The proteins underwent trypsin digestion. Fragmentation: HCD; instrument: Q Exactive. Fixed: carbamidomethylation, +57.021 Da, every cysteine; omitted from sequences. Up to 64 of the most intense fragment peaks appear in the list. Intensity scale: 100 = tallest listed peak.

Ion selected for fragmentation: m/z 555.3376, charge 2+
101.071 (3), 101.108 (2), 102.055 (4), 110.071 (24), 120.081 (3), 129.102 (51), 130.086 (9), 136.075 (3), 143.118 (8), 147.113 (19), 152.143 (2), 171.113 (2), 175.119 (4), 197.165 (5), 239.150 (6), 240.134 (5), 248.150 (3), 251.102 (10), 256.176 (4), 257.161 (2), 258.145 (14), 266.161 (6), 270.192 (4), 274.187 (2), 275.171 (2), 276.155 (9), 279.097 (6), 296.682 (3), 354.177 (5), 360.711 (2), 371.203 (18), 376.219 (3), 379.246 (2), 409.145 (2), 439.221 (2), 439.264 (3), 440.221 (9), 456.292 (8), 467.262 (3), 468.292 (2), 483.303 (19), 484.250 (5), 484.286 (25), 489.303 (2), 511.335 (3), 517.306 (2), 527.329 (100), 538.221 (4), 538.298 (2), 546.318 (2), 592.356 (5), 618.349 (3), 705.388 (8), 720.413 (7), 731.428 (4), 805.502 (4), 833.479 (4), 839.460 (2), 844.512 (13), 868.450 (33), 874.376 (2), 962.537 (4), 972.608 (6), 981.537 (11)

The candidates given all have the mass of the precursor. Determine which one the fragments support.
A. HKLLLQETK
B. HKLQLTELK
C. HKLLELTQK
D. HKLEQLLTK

Answer C: HKLLELTQK.

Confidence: 99%
Peak annotations: 101.071 (immonium Q), 101.108 (immonium K), 102.055 (immonium E), 110.071 (immonium H), 129.102 (y1-H2O), 130.086 (y1-NH3), 147.113 (y1), 248.150 (b2-H2O), 257.161 (y2-H2O), 258.145 (y2-NH3), 266.161 (b2), 275.171 (y2), 376.219 (y3), 379.246 (b3), 489.303 (y4), 618.349 (y5), 731.428 (y6), 844.512 (y7), 972.608 (y8)